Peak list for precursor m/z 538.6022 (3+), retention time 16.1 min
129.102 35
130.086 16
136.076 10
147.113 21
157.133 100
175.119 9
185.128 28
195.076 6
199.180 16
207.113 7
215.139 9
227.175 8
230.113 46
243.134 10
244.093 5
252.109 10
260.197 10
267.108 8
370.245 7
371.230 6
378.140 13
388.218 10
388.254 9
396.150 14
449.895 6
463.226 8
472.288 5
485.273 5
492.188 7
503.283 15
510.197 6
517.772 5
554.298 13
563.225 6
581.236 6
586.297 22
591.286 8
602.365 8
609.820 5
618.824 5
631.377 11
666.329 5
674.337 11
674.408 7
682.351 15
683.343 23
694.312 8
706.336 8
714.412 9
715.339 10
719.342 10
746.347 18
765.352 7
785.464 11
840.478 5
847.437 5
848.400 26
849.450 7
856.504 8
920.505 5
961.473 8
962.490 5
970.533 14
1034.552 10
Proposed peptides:
- ALEEHNAAM(+15.99)KDQLK (prob. 99%)
PTMs: oxidation on M9
Formula: C67H112N20O24S
Theoretical neutral mass: 1612.7879 Da
Cleavages seen: 10 of 13
Protein: Hamartin (TSC1, Q92574)
Position in protein: 728-741
Organism: Homo sapiens
Precursor neutral mass: 1612.785 Da
Peak annotations:
| m/z | ion |
|---|---|
| 157.133 | a_2 |
| 129.102 | y_1-H2O |
| 185.128 | b_2 |
| 683.343 | y_12-CH4SO(2+) |
| 586.297 | y_10(2+) |
| 147.113 | y_1 |
| 130.086 | y_1-NH3 |
| 503.283 | y_4 |
| 396.150 | internal EEH |
| 970.533 | y_9-CH4SO |
| 554.298 | y_10-CH4SO(2+) |
| 378.140 | internal EEH-H2O |
| 631.377 | y_5 |
| 715.339 | y_12(2+) |
| 260.197 | y_2 |
| 388.254 | y_3 |
| 714.412 | y_6-CH4SO |
| 694.312 | b_6 |
| 706.336 | y_12-H2O(2+) |
| 765.352 | b_7 |
| 849.450 | y_7 |
| 370.245 | y_3-H2O |
| 510.197 | internal EEHN |
| 371.230 | y_3-NH3 |
| 485.273 | y_4-H2O |
| 517.772 | y_9(2+) |

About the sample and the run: In terms of species, the sample is from Homo sapiens. How were the ions fragmented? By HCD.